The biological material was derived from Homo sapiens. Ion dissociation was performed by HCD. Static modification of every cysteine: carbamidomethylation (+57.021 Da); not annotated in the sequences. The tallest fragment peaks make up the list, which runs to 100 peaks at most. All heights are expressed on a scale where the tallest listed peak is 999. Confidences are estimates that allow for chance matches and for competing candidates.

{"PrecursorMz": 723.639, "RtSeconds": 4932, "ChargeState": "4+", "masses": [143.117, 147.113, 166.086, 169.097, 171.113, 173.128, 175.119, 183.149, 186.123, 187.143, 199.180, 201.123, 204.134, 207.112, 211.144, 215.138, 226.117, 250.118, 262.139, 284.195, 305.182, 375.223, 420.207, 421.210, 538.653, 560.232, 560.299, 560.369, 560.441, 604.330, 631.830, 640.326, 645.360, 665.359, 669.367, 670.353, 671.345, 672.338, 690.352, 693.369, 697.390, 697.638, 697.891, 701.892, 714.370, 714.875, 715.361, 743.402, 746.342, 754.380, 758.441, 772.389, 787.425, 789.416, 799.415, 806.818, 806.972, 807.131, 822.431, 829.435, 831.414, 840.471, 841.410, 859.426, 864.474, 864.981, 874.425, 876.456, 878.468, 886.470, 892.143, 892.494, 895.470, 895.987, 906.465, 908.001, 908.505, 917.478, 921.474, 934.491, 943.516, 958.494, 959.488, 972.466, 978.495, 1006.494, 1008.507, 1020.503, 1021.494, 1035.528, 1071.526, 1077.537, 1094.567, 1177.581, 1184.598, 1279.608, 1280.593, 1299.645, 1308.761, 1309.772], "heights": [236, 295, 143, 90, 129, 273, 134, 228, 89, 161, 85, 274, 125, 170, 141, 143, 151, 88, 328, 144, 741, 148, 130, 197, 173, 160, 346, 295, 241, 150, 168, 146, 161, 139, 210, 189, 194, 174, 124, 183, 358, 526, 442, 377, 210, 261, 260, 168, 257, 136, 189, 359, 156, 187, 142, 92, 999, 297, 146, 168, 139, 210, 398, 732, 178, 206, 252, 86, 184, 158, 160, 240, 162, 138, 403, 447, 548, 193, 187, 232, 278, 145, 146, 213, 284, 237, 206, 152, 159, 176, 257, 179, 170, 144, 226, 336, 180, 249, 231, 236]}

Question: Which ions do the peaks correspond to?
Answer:
mz,ion
806.972,y15(2+)
305.182,y3
859.426,b8
908.505,y17(2+) M+1
908.001,y17(2+)
841.410,b8-H2O
701.892,y13(2+)
772.389,b7
1279.608,b12
978.495,a9
943.516,y18(2+)
874.425,b16-H2O(2+)
1006.494,b9
864.981,y16(2+) M+1
421.210,b8-H2O(2+)
670.353,y25(4+)
758.441,y14(2+)
1077.537,b10
864.474,y16(2+)
645.360,y12(2+)
604.330,y6
284.195,VAL internal
754.380,b7-H2O
420.207,y4
204.134,y2
186.123,a2

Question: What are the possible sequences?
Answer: NVRTATESFASDPILYRPVAVALDTKG, 98%